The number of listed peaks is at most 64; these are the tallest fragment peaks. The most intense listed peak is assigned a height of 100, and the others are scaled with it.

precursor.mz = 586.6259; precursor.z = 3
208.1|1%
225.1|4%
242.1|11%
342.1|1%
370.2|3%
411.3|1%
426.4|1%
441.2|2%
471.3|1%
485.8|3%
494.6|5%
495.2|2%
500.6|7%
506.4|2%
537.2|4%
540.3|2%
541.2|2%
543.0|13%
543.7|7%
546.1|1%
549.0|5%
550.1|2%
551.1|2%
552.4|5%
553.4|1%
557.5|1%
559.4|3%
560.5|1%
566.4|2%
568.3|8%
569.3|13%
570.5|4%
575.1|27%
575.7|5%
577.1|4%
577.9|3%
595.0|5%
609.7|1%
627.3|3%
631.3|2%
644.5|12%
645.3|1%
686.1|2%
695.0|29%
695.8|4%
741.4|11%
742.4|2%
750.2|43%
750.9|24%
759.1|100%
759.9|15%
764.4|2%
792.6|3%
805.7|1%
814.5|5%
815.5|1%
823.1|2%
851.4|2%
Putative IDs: {"LQQTVAEHSHSEVHR": "99%"}
Modifications: none; Elemental formula: C73H116N26O25; Calculated monoisotopic mass: 1756.8605 Da; Share of listed intensity explained: 43%; From protein: Ribosomal RNA small subunit methyltransferase A (ksgA, P9WH07); Location: 94-108; Measured neutral mass: 1756.856 Da; Residues whose order the peaks leave open: E7-H10, S11-H14
Fragment ions:
208.1|1% ?
225.1|4% b(2)-NH3
242.1|11% b(2)
342.1|1% ?
370.2|3% b(3)
411.3|1% ?
426.4|1% ?
441.2|2% ?
471.3|1% ?
485.8|3% ?
494.6|5% ?
495.2|2% ?
500.6|7% ?
506.4|2% ?
537.2|4% ?
540.3|2% ?
541.2|2% ?
543.0|13% ?
543.7|7% ?
546.1|1% ?
549.0|5% ?
550.1|2% ?
551.1|2% ?
552.4|5% b(5)-H2O
553.4|1% b(5)-H2O 13C
557.5|1% ?
559.4|3% y(9)++
560.5|1% ?
566.4|2% b(10)++
568.3|8% ?
569.3|13% ?
570.5|4% ?
575.1|27% ?
575.7|5% ?
577.1|4% ?
577.9|3% ?
595.0|5% y(10)++
609.7|1% ?
627.3|3% y(5)
631.3|2% ?
644.5|12% y(11)++
645.3|1% ?
686.1|2% ?
695.0|29% y(12)++
695.8|4% ?
741.4|11% ?
742.4|2% ?
750.2|43% ?
750.9|24% ?
759.1|100% y(13)++
759.9|15% ?
764.4|2% ?
792.6|3% b(14)++
805.7|1% ?
814.5|5% ?
815.5|1% ?
823.1|2% y(14)++
851.4|2% ?

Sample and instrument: Sample origin: Mycobacterium tuberculosis variant bovis BCG. The proteomes of membrane vesicles (extracellular vesicles) from Mycobacterium bovis BCG were compared between two culture conditions: static culture in Sauton's medium, used for vaccine production, and planktonic culture in Mueller-Hinton II broth. Two samples came from each condition. Experimental condition: strain: BCG; material: membrane vesicles; extract: SDS-PAGE in-gel tryptic digest. The peptides result from digestion with trypsin. The mass spectrometer used for acquisition was LTQ Orbitrap Velos Pro. Fragment masses are of low resolution, good to about 0.5 m/z.